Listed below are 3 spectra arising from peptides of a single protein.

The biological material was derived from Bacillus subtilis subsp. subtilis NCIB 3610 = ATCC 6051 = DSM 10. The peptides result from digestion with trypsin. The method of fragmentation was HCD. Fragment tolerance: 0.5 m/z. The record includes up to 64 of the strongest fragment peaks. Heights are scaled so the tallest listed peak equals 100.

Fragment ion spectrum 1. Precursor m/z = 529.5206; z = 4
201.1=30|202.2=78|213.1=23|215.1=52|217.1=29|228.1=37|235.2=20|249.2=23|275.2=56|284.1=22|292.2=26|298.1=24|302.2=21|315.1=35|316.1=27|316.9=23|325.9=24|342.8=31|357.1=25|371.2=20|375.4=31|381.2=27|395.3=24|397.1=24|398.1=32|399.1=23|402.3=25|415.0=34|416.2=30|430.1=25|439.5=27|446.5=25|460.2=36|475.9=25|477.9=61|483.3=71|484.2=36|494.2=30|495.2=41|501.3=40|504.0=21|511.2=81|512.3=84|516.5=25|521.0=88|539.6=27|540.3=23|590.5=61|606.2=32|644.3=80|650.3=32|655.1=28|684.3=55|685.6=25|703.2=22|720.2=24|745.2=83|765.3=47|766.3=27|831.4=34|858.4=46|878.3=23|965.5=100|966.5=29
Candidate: KYGEQNSETISLDEFVKK
Confidence: confident, 99%
Competing matches: nothing close
Matched peaks:
965.5 → y8
590.5 → y10++
275.2 → y2
765.3 → y6
650.3 → y5
606.2 → b5
966.5 → y8 isotope
655.1 → y11++
766.3 → y6 isotope
292.2 → b2
357.1 → y3-NH3
720.2 → b6
878.3 → y7
703.2 → b6-NH3

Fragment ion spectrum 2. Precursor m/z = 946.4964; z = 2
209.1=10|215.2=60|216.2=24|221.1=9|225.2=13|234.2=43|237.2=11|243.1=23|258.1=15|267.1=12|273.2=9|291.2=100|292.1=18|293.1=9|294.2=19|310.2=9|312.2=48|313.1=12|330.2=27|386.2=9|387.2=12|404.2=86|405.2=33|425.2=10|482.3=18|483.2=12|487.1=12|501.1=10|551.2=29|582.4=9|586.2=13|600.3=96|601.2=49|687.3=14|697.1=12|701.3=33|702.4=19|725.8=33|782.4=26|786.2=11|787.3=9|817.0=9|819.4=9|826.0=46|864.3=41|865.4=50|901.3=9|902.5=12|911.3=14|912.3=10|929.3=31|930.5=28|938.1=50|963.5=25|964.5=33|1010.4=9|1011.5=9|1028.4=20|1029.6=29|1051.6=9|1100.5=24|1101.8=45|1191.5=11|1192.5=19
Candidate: EISLGYEHVYTPVLGSK
Confidence: confident, 99%
Competing matches: nothing close
Matched peaks:
291.2 → y3
600.3 → y6
404.2 → y4
215.2 → a2
601.2 → y6 isotope
312.2 → b3-H2O
234.2 → y2
864.3 → y8
725.8 → y13++
405.2 → y4 isotope
701.3 → y7
929.3 → b8
330.2 → b3
963.5 → y9
1100.5 → y10
243.1 → b2
1028.4 → b9
702.4 → y7 isotope
482.3 → b5-H2O or y9++
911.3 → b8-H2O
1191.5 → b10
425.2 → b4-H2O
1010.4 → b9-H2O
386.2 → y4-H2O
901.3 → a8

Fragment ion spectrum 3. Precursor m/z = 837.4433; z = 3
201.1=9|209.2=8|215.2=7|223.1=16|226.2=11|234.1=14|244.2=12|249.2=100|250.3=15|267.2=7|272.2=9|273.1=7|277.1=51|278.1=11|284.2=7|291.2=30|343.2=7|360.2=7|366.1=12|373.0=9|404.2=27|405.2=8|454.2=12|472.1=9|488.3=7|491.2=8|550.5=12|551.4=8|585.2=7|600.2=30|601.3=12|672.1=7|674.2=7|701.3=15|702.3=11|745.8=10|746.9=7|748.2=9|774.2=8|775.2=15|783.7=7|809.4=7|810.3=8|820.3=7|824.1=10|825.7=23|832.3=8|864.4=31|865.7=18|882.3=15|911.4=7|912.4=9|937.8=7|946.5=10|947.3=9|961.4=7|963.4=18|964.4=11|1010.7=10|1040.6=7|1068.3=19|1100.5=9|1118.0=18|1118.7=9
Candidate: YIVDKEISLGYEHVYTPVLGSK
Confidence: confident, 99%
Competing matches: nothing close
Matched peaks:
249.2 → a2
277.1 → b2
864.4 → y8
600.2 → y6
291.2 → y3
404.2 → y4
825.7 → y15++
1068.3 → y19++
963.4 → y9
1118.0 → y20++
882.3 → y16++
701.3 → y7
234.1 → y2
964.4 → y9 isotope
824.1 → b14++
946.5 → y17++ or y9-NH3
1010.7 → y18++
1100.5 → y10
748.2 → b6
774.2 → b13++
405.2 → y4 isotope
491.2 → b4
674.2 → y18+++

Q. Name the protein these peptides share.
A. Threonine--tRNA ligase 1 (thrS, P18255).

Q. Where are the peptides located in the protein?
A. YIVDKEISLGYEHVYTPVLGSK (283-304), EISLGYEHVYTPVLGSK (288-304), KYGEQNSETISLDEFVKK (619-636).

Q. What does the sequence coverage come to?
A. The peptides include 40 of the 643 residues of the protein (6%).